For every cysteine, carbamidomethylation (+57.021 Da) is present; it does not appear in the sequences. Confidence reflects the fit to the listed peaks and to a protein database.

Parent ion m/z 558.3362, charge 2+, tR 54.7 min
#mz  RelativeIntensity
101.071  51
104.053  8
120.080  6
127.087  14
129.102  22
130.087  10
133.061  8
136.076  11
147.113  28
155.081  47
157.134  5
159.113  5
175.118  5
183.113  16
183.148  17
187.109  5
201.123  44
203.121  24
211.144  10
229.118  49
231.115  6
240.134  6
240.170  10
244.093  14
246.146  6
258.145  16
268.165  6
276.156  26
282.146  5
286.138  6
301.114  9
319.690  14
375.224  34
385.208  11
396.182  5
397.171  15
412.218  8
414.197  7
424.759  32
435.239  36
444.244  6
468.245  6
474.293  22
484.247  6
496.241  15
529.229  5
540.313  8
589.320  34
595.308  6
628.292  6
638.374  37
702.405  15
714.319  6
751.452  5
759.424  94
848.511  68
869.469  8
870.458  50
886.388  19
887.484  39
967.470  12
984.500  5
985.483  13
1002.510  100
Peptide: GPIPLPTHKR (98%)
Modified residues: none
Molecular formula: C51H86N16O12
Calculated monoisotopic mass: 1114.6611 Da
Mass error: -2.9 ppm
Bonds covered: 5 of 9
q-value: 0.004
Precursor neutral mass: 1114.658 Da
Residues whose order the peaks leave open: G1-P2, P6-K9
Fragment matches: 175.12 -> y1, 638.37 -> y5, 319.69 -> y5^2, 751.45 -> y6, 848.51 -> y7, 424.76 -> y7^2, 155.08 -> b2, 268.17 -> b3, 127.09 -> a2, 240.17 -> a3

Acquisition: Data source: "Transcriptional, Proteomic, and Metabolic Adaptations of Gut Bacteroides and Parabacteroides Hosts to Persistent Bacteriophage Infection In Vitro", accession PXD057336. Digest: trypsin. Acquired on Orbitrap Exploris 480 with HCD.